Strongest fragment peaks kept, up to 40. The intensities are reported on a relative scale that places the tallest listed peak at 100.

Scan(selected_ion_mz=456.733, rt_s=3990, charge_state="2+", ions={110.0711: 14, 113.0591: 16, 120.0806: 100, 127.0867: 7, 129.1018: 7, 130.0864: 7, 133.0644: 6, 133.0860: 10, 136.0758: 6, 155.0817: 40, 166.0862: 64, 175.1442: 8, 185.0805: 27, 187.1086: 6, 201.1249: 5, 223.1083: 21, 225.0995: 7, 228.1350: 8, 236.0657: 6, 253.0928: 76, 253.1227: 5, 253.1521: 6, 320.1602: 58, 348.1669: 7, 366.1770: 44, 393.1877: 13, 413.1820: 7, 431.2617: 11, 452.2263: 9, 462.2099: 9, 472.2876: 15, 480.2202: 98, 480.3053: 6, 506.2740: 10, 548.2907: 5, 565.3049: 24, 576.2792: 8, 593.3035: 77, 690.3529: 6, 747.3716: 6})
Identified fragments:
120.0806 → immonium F
480.2202 → b4
593.3035 → b5
253.0928 → b2
166.0862 → y1
320.1602 → y3
366.1770 → b3
155.0817 → int(PG)
565.3049 → a5
223.1083 → y2
110.0711 → immonium H
452.2263 → a4
462.2099 → b4-H2O
228.1350 → int(IN)
576.2792 → b5-NH3
225.0995 → a2
127.0867 → int(PG-CO)
348.1669 → b3-H2O
690.3529 → b6
747.3716 → b7
Leading candidate: DHINLPGF (99%)
Calculated monoisotopic mass: 911.4501 Da
Intensity explained: 79%
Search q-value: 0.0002
From protein: Purine nucleoside phosphorylase (PNP, P00491)
Location: 134-141
Taxon: Homo sapiens
Measured neutral mass: 911.451 Da
Specificity: one end was not made by the enzyme
Residues the ladder does not order: D1-H2

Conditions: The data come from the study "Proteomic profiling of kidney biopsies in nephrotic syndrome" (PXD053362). The material is from Homo sapiens. Recorded for this sample: material: laser-microdissected kidney biopsy tissue (FFPE); clinical group: idiopathic nephrotic syndrome. The protein sample was treated with trypsin for digestion. MS instrument: Orbitrap Exploris 480 | fragmentation: HCD.